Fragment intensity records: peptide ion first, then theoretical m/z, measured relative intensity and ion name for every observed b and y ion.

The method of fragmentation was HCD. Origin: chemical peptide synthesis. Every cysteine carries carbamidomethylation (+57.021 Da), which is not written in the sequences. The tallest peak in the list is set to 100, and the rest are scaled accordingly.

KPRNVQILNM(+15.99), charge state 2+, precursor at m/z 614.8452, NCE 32
- 166.05; 76 (y1)
- 226.15; 3 (b2)
- 280.10; 100 (y2)
- 362.22; 44 (b6^2+)
- 382.26; 4 (b3)
- 393.18; 23 (y3)
- 418.76; 67 (b7^2+)
- 475.30; 36 (b8^2+)
- 496.30; 5 (b4)
- 506.26; 5 (y4)
- 532.32; 28 (b9^2+)
- 550.80; 1 (y9^2+)
- 595.37; 13 (b5)
- 634.32; 1 (y5)
- 723.43; 57 (b6)
- 836.51; 69 (b7)
- 949.59; 88 (b8)
- 1003.54; 2 (y8)
- 1063.64; 33 (b9)
- 1100.59; 8 (y9)

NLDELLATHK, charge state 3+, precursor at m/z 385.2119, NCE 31
- 147.11; 19 (y1)
- 193.11; 3 (y3^2+)
- 228.13; 19 (b2)
- 228.63; 11 (y4^2+)
- 284.17; 46 (y2)
- 285.17; 17 (y5^2+)
- 341.72; 10 (y6^2+)
- 343.16; 8 (b3)
- 385.22; 65 (y3)
- 406.24; 2 (y7^2+)
- 456.26; 100 (y4)
- 463.75; 14 (y8^2+)
- 472.20; 13 (b4)
- 569.34; 63 (y5)
- 585.29; 2 (b5)
- 682.42; 27 (y6)
- 811.47; 4 (y7)
- 926.49; 5 (y8)

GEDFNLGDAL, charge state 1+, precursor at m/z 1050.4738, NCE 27
- 187.07; 9 (b2)
- 203.14; 3 (y2)
- 302.10; 47 (b3)
- 318.17; 6 (y3)
- 375.19; 15 (y4)
- 449.17; 20 (b4)
- 488.27; 42 (y5)
- 563.21; 42 (b5)
- 602.31; 19 (y6)
- 676.29; 100 (b6)
- 733.32; 19 (b7)
- 749.38; 6 (y7)
- 848.34; 27 (b8)
- 919.38; 47 (b9)

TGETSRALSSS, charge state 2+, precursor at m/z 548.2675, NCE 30
- 106.05; 25 (y1)
- 159.08; 81 (b2)
- 193.08; 74 (y2)
- 280.11; 26 (y3)
- 288.12; 41 (b3)
- 352.17; 11 (b7^2+)
- 389.17; 9 (b4)
- 408.71; 14 (b8^2+)
- 452.23; 13 (b9^2+)
- 469.23; 6 (y9^2+)
- 495.75; 8 (b10^2+)
- 620.34; 11 (y6)
- 632.30; 12 (b6)
- 703.34; 27 (b7)
- 707.37; 50 (y7)
- 808.42; 100 (y8)
- 816.42; 94 (b8)
- 903.45; 65 (b9)
- 937.46; 45 (y9)
- 990.49; 17 (b10)
- 994.48; 37 (y10)

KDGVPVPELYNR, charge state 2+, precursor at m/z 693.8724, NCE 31
- 175.12; 3 (y1)
- 244.13; 28 (b2)
- 301.15; 2 (b3)
- 396.21; 2 (y6^2+)
- 400.22; 17 (b4)
- 452.23; 1 (y3)
- 565.31; 5 (y4)
- 596.34; 5 (b6)
- 791.40; 22 (y6)
- 890.47; 3 (y7)
- 987.53; 100 (y8)
- 1143.62; 7 (y10)
- 1258.64; 6 (y11)

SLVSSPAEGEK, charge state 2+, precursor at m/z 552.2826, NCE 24
- 147.11; 1 (y1)
- 201.12; 82 (b2)
- 300.19; 26 (b3)
- 333.18; 3 (y3)
- 359.17; 2 (y7^2+)
- 387.22; 6 (b4)
- 452.22; 17 (y9^2+)
- 462.22; 1 (y4)
- 474.26; 2 (b5)
- 508.77; 1 (y10^2+)
- 630.31; 27 (y6)
- 717.34; 25 (y7)
- 804.37; 100 (y8)
- 903.44; 73 (y9)